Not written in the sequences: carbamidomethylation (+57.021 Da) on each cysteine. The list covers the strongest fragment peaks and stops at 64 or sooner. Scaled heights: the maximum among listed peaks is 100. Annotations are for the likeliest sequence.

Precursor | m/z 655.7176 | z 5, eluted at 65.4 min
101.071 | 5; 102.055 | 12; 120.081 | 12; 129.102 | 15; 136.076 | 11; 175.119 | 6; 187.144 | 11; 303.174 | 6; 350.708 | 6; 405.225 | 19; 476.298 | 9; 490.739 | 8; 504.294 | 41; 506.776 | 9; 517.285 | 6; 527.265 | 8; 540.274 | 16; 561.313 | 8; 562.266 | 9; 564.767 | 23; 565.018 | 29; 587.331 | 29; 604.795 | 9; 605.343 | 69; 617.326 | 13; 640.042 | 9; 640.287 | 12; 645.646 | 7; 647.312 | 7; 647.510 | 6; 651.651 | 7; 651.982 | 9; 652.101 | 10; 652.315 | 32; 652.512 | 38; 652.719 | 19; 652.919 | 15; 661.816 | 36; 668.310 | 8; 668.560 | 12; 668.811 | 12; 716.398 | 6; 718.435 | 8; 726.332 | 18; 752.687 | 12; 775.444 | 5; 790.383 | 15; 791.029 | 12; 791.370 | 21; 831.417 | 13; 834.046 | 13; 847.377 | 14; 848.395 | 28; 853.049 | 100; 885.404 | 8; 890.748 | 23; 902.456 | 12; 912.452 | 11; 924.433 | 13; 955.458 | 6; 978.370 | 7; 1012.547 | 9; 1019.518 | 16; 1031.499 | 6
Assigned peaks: 175.119: y1 +R, 490.739: y7^2, 540.274: y8^2 +V, 604.795: y9^2 +E, 661.816: y10^2 +N, 726.332: y11^2 +E, 790.383: y12^2 +K, 527.265: y12^3, 752.687: y17^3, 791.029: y18^3 +D, 834.046: y19^3 +E, 853.049: y20^3 +G, 890.748: y21^3 +I, 924.433: y22^3 +T, 405.225: b3 +RFT, 504.294: b4 +V, 605.343: b5 +T, 303.174: b5^2, 718.435: b6 +I, 775.444: b7 +G, 1019.518: b9 +ED, 848.395: b14^2, 912.452: b15^2 +K, 651.651: b16^3 +E, 587.331: b5-H2O, 350.708: b6-H2O^2, 476.298: a4, 652.315: precursor-NH3^5, 562.266: int EREF, 102.055: E immonium, 120.081: F immonium, 651.982: b16^3 M+1, 652.512: precursor-NH3^5 M+1, 791.370: y18^3 M+1
Proposed peptide: RFTVTIGEDEREFDKENEVFRDWNSR
P(correct): 0.99
Mods: none
Molecular formula: C142H212N42O48
Bond coverage: 14 of 25
From protein: Zinc finger CCCH domain-containing protein 18 (ZC3H18, Q86VM9)
Residues: 329-354
Order taken from the database: R1-T3, E10-D14, F20-S25
Looks chimeric with: M[Oxidation]KLQPFATEADVEEALR (3+, m/z 655.33): 517.285: b4, 617.326: y5, 716.398: y6, 831.417: y7, 902.456: y8, 1031.499: y9

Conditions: Species sampled: Homo sapiens. Digestion: trypsin. Precursors were fragmented using HCD.